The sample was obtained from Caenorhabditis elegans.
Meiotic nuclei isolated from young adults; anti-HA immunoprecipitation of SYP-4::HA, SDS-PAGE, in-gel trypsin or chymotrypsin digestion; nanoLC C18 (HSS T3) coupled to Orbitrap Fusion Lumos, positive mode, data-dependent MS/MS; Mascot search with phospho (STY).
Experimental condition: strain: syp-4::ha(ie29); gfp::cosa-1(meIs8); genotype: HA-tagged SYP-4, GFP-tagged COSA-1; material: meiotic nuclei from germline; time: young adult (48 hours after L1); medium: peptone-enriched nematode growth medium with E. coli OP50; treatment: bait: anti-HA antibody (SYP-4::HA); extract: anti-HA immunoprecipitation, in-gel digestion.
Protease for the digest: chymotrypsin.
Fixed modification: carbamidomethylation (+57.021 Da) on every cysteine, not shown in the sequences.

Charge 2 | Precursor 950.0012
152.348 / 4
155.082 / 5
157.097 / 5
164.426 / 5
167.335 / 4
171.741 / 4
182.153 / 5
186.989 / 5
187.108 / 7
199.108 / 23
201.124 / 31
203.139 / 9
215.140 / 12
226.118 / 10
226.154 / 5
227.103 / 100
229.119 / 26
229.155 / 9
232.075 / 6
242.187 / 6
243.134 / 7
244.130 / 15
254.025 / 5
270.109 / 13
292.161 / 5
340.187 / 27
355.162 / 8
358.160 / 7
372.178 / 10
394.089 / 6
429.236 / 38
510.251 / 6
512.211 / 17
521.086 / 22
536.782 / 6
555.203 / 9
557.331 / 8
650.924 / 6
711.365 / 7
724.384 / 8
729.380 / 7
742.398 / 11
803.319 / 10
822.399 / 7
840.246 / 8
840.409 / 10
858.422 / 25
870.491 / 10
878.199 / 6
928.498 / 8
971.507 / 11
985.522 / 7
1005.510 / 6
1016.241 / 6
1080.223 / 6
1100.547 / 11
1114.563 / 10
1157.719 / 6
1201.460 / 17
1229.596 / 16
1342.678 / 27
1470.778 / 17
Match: DLEDKKEIEELKPEIA [0.99]
Modified residues: none
Formula: C83H139N19O31
Intensity explained: 39%
Source protein: Small ribosomal subunit protein RACK1 (rack-1, Q21215)
Species: Caenorhabditis elegans
Neutral mass: 1897.988 Da
Specificity: one end was not made by the enzyme
Order not fixed by the main ion series: D1-L2, D4-K6, P13-E14, I15-A16
What each peak is: a2 at 201.124, y2 at 203.139, b2 at 229.119, internal PEI at 340.187, b3 at 358.160, internal EIE at 372.178, y4 at 429.236, y5 at 557.331, b6-H2O at 711.365, b6 at 729.380, b7-H2O at 840.409, b7 at 858.422, y8 at 928.498, b8 at 971.507, b9 at 1100.547, b10 at 1229.596, b11 at 1342.678, b12 at 1470.778